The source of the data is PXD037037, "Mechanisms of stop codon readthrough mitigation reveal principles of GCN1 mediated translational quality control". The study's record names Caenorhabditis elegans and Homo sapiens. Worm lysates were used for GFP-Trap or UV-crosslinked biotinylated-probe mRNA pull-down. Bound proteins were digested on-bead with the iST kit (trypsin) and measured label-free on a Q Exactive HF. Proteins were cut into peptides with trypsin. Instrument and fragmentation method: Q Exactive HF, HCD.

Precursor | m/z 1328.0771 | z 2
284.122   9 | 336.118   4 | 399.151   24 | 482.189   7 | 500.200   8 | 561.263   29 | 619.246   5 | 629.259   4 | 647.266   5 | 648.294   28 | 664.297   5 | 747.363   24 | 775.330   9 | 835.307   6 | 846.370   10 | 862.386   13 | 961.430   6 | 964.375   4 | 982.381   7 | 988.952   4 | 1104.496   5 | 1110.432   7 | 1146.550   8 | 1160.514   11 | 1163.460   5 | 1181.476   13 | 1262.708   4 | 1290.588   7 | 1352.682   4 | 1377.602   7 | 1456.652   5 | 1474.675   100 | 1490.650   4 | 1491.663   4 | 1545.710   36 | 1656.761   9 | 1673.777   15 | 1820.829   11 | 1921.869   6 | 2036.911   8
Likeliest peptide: GYDPGEDTFQAPSGSGQVDVSPSSDR
Confidence: secure
PTMs: none; Chemical formula: C110H163N31O46; Theoretical neutral mass: 2654.1368 Da; Explained intensity: 87%; Bonds covered: 14 of 25; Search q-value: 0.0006; Measured neutral mass: 2654.140 Da
Marked peaks: 1474.675 (y_15), 1545.710 (y_16), 561.263 (y_5), 648.294 (y_6), 747.363 (y_7), 399.151 (int. DPGE), 1673.777 (y_17), 1181.476 (b_11), 862.386 (y_8), 1820.829 (y_18), 1160.514 (y_23²⁺), 284.122 (int. PGE), 1656.761 (y_17-NH3), 1146.550 (y_11), 500.200 (int. PGEDT), 2036.911 (y_20), 1110.432 (b_10), 1290.588 (y_13), 1377.602 (y_14), 982.381 (b_9), 961.430 (y_19²⁺), 835.307 (b_8), 1921.869 (y_19), 1456.652 (y_15-H2O), 647.266 (int. PGEDTF), 619.246 (b_6), 1163.460 (b_11-H2O), 964.375 (b_9-H2O), 336.118 (b_3)